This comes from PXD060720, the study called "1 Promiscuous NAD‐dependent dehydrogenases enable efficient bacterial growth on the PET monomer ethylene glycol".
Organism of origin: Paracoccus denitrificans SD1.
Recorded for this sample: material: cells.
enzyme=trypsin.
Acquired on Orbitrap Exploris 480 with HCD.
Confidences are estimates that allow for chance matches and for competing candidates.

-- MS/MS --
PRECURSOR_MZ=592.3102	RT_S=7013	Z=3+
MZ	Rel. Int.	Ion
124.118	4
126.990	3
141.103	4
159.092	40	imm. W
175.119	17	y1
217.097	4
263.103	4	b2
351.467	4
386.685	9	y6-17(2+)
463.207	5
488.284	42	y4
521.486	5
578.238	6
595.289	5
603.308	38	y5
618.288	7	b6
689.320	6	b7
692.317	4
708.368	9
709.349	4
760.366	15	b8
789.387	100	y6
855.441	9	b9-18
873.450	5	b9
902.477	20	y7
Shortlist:
#1 FDGINAAALIWDAIER (confidence 0.99)
PTMs: none; Chemical formula: C81H123N21O24; Mass error: +2.1 ppm; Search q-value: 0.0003; Species: Paracoccus denitrificans; Precursor neutral mass: 1773.909 Da; Residues whose order the peaks leave open: F1-D2, G3-A6, A13-E15